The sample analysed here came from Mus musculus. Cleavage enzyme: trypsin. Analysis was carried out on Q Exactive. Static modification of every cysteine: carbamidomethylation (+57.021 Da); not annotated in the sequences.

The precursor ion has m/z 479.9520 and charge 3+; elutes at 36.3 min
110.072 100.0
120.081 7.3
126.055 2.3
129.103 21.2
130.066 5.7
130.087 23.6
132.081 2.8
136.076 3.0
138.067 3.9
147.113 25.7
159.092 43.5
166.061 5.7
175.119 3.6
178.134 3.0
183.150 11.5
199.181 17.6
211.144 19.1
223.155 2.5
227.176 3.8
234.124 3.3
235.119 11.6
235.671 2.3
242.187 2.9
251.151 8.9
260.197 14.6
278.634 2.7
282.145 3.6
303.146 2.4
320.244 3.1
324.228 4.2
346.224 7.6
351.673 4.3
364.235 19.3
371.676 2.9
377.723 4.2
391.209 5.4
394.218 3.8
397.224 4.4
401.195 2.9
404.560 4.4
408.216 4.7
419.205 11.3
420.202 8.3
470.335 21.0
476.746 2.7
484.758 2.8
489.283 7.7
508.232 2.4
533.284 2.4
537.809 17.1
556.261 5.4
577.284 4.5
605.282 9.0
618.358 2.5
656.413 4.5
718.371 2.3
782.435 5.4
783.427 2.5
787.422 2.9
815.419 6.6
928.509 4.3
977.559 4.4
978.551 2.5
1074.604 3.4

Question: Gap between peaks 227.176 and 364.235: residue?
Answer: The interval measures 137.059 and matches histidine (H), residue mass 137.059.

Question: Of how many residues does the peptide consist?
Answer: Length: 12 residues.

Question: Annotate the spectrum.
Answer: 147.113 [y1 +K] | 260.197 [y2 +I] | 470.335 [y4 +PL] | 235.671 [y4^2] | 656.413 [y5 +W] | 977.559 [y8 +PSH] | 489.283 [y8^2] | 1074.604 [y9 +P] | 537.809 [y9^2] | 404.560 [y10^3 +H] | 227.176 [b2 +LL] | 364.235 [b3 +H] | 782.435 [b7] | 484.758 [b8^2 +W] | 533.284 [b9^2 +P] | 129.103 [y1-18] | 130.087 [y1-17] | 242.187 [y2-18] | 346.224 [b3-18] | 199.181 [a2] | 183.150 [int PL-28] | 211.144 [int PL] | 223.155 [int LH-28] | 235.119 [int HP] | 251.151 [int LH] | 282.145 [int PPS] | 324.228 [int PLI] | 397.224 [int WPL] | 419.205 [int HPPS] | 508.232 [int PSHW] | 605.282 [int PPSHW] | 718.371 [int PSHWPL] | 110.072 [imm(H)] | 159.092 [imm(W)]

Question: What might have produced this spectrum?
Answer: LLHPPSHWPLIK, probability 0.99